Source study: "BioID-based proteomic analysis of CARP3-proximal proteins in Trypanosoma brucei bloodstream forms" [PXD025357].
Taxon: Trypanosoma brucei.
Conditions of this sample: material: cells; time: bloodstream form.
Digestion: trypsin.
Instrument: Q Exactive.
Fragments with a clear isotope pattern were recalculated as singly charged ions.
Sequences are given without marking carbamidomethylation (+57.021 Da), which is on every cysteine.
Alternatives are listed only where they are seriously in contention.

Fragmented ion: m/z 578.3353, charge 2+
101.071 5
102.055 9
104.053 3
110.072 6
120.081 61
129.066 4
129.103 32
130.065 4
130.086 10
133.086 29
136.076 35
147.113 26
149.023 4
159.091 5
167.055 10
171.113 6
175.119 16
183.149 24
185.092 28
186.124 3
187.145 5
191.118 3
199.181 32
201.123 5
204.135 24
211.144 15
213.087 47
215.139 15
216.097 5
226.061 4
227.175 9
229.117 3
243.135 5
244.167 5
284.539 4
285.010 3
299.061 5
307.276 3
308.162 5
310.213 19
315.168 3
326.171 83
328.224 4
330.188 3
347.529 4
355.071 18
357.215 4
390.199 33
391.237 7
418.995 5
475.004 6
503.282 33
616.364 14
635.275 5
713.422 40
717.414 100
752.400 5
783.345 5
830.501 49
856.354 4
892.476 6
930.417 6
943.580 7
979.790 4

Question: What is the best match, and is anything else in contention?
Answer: DPLITLIGEGK
Match confidence: 99%
Other candidates: nothing close

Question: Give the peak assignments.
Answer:
102.06,Imm-E
129.10,y(1)-H2O
130.09,y(1)-NH3
147.11,y(1)
171.11,int IG
183.15,int PL-CO
185.09,a(2)
186.12,y(2)-H2O
187.15,int IT-CO
199.18,int LI-CO
204.14,y(2)
211.14,int PL
213.09,b(2)
215.14,int IT
227.18,int LI
308.16,b(3)-H2O
310.21,int LIT-H2O
315.17,y(3)-H2O
326.17,b(3)
328.22,int LIT
390.20,y(4)
503.28,y(5)
616.36,y(6)
717.41,y(7)
830.50,y(8)
943.58,y(9)

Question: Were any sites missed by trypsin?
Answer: No, none.

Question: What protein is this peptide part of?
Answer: Esag5 (BES33S02, G1CRK9), residues 174 to 184; number of other genes with the same peptide: 2.

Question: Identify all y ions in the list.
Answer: y1, y2, y4, y5, y6, y7, y8 and y9.

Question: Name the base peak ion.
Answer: m/z 717.414 is identified as y(7), representing the last 7 residues (TLIGEGK), charge 1+.